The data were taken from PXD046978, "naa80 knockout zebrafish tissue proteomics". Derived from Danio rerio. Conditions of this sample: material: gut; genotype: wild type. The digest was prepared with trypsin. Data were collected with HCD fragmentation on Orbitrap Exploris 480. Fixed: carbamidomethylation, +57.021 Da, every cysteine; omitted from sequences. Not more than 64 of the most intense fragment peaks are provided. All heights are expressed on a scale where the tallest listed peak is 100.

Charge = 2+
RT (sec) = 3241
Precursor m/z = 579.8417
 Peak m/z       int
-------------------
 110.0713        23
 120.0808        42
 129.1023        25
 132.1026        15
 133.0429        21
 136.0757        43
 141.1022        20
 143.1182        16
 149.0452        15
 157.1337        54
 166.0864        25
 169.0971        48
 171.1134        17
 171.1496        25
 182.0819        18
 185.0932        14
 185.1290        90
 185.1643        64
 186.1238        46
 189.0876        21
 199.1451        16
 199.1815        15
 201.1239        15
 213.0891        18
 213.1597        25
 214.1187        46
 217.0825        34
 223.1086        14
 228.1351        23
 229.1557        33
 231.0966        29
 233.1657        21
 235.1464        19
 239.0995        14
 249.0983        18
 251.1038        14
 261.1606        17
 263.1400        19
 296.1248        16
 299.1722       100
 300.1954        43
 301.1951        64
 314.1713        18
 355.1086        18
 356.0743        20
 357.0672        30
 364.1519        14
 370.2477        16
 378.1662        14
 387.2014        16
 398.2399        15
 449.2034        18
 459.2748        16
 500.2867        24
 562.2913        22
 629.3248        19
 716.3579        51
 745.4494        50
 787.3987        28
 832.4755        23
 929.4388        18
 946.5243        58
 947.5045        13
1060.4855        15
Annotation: 745.4494 = y7; 832.4755 = y8; 946.5243 = y9; 213.1597 = b2; 129.1023 = y1-H2O; 185.1643 = a2
Possible sequences:
1) VLNSPTISSIK (possible, 60%)
Neutral mass: 1157.669 Da